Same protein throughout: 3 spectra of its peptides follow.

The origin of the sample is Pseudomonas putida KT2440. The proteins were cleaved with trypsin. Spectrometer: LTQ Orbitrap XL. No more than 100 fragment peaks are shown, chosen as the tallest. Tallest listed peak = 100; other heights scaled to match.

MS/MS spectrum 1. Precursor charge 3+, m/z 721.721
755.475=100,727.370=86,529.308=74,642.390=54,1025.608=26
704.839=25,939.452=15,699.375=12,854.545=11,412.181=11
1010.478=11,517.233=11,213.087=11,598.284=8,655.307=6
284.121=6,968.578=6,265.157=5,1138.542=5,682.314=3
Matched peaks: 529.308 -> y5, 265.157 -> y5++, 642.390 -> y6, 755.475 -> y7, 854.545 -> y8, 968.578 -> y9, 1025.608 -> y10, 517.233 -> b5, 727.370 -> b7, 939.452 -> b9, 1010.478 -> b10, 1138.542 -> b11, 598.284 -> b12++, 655.307 -> b13++, 704.839 -> b14++, 699.375 -> a7, 213.087 -> int. PD, 284.121 -> int. PDA, 412.181 -> int. PDAQ
Peptide matches: {"SGRSEPLPDAQGNVILPSAVR": "confident"}

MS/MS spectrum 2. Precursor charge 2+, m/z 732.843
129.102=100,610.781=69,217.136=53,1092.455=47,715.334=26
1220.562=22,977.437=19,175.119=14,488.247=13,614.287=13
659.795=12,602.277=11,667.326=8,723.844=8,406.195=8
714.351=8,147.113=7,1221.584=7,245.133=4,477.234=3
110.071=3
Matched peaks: 147.113 -> y1, 406.195 -> y4, 477.234 -> y5, 614.287 -> y6, 977.437 -> y9, 1092.455 -> y10, 1220.562 -> y11, 610.781 -> y11++, 667.326 -> y12++, 245.133 -> b2, 488.247 -> b4, 602.277 -> b11++, 659.795 -> b12++, 129.102 -> y1-H2O, 217.136 -> a2, 723.844 -> prec-H2O++, 110.071 -> immonium H
Peptide matches: {"MLKDSFEHAGSDK": "confident"}

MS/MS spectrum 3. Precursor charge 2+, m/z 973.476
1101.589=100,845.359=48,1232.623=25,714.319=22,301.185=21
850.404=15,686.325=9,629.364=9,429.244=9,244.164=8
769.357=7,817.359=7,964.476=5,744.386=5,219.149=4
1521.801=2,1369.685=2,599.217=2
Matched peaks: 244.164 -> y2, 301.185 -> y3, 429.244 -> y4, 629.364 -> y6, 744.386 -> y7, 1101.589 -> y10, 1232.623 -> y11, 1369.685 -> y12, 850.404 -> y16++, 714.319 -> b7, 845.359 -> b8, 219.149 -> a2, 686.325 -> a7, 817.359 -> a8, 964.476 -> prec-H2O++
Peptide matches: {"FVGGESHMPFIDTVQGPK": "confident"}

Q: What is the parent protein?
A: Chaperone protein HscA homolog (hscA, Q88PK4).

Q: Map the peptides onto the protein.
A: SGRSEPLPDAQGNVILPSAVR (38-58), FVGGESHMPFIDTVQGPK (107-124), MLKDSFEHAGSDK (513-525).

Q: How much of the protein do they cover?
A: That is 52 of 620 residues, so 8%.